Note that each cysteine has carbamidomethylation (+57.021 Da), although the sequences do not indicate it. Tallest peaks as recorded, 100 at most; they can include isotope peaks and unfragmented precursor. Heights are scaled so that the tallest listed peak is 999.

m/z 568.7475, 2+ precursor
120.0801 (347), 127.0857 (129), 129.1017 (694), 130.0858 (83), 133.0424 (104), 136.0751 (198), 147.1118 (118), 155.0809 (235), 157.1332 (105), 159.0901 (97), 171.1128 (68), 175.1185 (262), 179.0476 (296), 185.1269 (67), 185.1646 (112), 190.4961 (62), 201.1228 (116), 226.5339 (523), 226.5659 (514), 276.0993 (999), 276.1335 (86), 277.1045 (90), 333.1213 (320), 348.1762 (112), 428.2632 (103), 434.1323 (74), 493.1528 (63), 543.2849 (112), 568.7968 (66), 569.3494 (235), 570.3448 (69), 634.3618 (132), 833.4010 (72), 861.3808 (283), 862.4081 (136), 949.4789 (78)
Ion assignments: 133.04: immonium C(cam), 159.09: immonium W, 179.05: y1, 276.10: y2, 277.10: y2 iso1, 333.12: y3, 428.26: b3, 434.13: internal DTCG, 493.15: y4, 543.28: b4, 861.38: b7
Proposed sequence: KLWDTCGPC
Estimated probability: 99%
Modifications: only the fixed ones
Chemical formula: C48H73N13O15S2
Calculated mass: 1135.4791 Da
Mass error: +1.2 ppm
Intensity explained: 35%
Bond coverage: 6 of 8
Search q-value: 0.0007
Neutral mass: 1135.480 Da

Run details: Proteins run on SDS-PAGE (short or long migration), excised from a single band, with or without cysteine reduction/alkylation, trypsin digestion; Orbitrap Exploris 480 data-dependent acquisition. Sample details: material: tomb wall material. Peptides were generated by digestion with trypsin. Measured on Orbitrap Exploris 480 (HCD).